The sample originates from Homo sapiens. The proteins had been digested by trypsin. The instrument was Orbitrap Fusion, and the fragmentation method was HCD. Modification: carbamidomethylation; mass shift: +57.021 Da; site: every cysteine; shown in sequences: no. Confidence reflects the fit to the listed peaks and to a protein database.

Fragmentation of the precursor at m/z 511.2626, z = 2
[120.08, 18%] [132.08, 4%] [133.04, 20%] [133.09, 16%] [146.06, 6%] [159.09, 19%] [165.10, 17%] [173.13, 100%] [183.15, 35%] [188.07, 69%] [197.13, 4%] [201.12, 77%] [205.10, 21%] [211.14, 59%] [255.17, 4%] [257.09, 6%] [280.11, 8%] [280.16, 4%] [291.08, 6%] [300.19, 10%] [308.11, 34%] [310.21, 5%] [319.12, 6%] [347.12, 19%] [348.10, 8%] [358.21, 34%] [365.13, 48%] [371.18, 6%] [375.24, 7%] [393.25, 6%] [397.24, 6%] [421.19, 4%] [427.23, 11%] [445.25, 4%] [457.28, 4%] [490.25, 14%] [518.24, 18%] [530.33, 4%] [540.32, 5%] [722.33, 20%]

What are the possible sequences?
SLVPLFCW
Certainty: firm
Next best: nothing close

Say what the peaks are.
mz,ion
120.08,F immonium
133.04,C(cam) immonium
159.09,W immonium
173.13,a2
183.15,int(PL-CO)
197.13,int(VP)
201.12,b2
205.10,y1
211.14,int(PL)
280.11,int(FC-CO)
300.19,b3
308.11,int(FC)
310.21,int(LVP)
347.12,y2-H2O
358.21,int(PLF)
365.13,y2
397.24,b4
421.19,int(LFC)
457.28,int(VPLF)
518.24,int(PLFC)
722.33,y5

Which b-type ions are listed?
b2, b3 and b4.

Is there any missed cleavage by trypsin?
There are none.